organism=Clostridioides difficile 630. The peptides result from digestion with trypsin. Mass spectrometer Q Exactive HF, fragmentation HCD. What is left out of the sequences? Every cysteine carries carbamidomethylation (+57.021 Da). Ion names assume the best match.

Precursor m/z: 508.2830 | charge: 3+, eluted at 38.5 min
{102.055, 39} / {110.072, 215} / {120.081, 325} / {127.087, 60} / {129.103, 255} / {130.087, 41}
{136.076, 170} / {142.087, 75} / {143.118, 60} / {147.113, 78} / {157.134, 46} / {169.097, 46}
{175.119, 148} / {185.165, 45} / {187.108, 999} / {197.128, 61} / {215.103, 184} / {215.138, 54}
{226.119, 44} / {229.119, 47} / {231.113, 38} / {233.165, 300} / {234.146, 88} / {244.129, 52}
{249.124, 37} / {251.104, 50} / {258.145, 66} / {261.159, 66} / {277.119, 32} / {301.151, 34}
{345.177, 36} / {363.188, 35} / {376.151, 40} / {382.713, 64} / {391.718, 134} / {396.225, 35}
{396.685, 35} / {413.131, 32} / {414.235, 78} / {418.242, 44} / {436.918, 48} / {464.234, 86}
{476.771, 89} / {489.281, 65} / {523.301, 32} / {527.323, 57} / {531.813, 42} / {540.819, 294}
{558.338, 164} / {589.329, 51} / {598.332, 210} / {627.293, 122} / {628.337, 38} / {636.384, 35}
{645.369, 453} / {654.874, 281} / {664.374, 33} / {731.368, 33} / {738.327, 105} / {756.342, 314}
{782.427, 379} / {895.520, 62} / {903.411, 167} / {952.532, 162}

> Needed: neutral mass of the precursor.
It is 1521.827 Da, since (m/z − 1.00728) × 3 gives that value.

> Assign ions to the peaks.
y1 +R at 175.119, y5 at 558.338, y6 +S at 645.369, y7 +H at 782.427, y7^2 at 391.718, y8 +I at 895.520, y9 +G at 952.532, y9^2 at 476.771, y10^2 +K at 540.819, y11^2 +D at 598.332, y12^2 +L at 654.874, y12^3 at 436.918, b2 +DV at 215.103, b6 at 628.337, y7-H2O^2 at 382.713, y10-H2O^2 at 531.813, y11-H2O^2 at 589.329, a2 at 187.108, internal-LD at 229.119, internal-DK at 244.129, internal-DKG at 301.151, internal-LDKG at 414.235, immonium H at 110.072

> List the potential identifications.
DVLDKGIHSGNIVR 0.99
Probably mixed in: LFEYTESK, 2+, precursor 508.75. Ions: y1 at 147.113, y2 at 234.146, b2 at 261.159, y3 at 363.188, y4 at 464.234, y6 at 756.342, y7 at 903.411